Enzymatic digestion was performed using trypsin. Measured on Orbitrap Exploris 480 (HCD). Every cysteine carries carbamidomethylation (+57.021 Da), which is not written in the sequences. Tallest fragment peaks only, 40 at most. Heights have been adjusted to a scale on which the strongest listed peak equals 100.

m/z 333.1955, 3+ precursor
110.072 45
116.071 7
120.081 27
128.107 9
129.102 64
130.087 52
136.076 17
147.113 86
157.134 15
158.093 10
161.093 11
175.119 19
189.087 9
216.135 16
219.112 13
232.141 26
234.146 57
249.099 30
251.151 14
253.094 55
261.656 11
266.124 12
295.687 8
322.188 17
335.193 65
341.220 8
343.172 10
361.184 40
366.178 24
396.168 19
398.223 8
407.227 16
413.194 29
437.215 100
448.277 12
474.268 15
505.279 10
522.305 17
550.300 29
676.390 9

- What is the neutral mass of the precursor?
  996.565 Da, which is the difference m/z − 1.00728 multiplied by 3.

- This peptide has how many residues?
  9 amino acid residues.

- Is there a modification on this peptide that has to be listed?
  No, nothing to report.

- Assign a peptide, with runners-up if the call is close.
  ALHDILTSK, very high, 99%

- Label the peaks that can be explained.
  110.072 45 imm. H
116.071 7 ?
120.081 27 ?
128.107 9 ?
129.102 64 y1-18
130.087 52 y1-17
136.076 17 ?
147.113 86 y1
157.134 15 a2
158.093 10 ?
161.093 11 TS-28 internal
175.119 19 ?
189.087 9 TS internal
216.135 16 y2-18
219.112 13 b4^2+
232.141 26 ?
234.146 57 y2
249.099 30 ?
251.151 14 LH internal
253.094 55 HD internal
261.656 11 ?
266.124 12 ?
295.687 8 ?
322.188 17 b3
335.193 65 y3
341.220 8 ?
343.172 10 ?
361.184 40 ?
366.178 24 LHD internal
396.168 19 ?
398.223 8 y7-18^2+
407.227 16 y7^2+
413.194 29 ?
437.215 100 b4
448.277 12 y4
474.268 15 ?
505.279 10 ?
522.305 17 a5
550.300 29 b5
676.390 9 y6

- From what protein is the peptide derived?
  Neurochondrin-like protein (A0A8R1WEC6), residues 244 to 252.

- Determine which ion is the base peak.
  m/z 437.215 is identified as b4, representing the first 4 residues (ALHD), charge 1+.

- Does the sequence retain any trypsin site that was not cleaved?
  None were missed.